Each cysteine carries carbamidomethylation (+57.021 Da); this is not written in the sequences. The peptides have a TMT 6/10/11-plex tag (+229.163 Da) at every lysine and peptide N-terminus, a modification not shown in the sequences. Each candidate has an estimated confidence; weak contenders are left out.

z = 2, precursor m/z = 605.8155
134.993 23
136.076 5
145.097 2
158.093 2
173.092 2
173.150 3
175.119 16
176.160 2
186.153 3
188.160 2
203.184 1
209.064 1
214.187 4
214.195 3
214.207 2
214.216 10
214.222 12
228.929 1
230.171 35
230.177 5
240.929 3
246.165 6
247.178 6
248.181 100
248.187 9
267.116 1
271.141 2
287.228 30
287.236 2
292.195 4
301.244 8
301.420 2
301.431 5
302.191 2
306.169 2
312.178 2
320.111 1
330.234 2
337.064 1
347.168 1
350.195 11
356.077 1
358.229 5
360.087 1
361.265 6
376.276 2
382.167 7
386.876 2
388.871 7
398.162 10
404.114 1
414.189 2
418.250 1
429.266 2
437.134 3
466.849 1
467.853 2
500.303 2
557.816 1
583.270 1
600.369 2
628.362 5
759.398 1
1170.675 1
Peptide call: QAAQMYNR (0.90)
Molecular formula: C48[13C]4H84N15[15N]O15S; Monoisotopic mass: 1209.6127 Da; Bond coverage: 6 of 7; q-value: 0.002; Organism: Mus musculus; Order not shown by the fragments: Y6-N7
Annotated peaks: intact tag 230.171, y1 175.119, b4 628.362, b1 358.229, imm. Y 136.076, b3 500.303, b2 429.266, y1-NH3 158.093, a1 330.234, a4 600.369, b5 759.398, y4 583.270

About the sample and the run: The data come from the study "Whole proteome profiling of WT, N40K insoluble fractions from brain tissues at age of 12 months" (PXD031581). The biological material was derived from Mus musculus. Protease: trypsin. The instrument in this experiment was Q Exactive HF; ions were fragmented by HCD.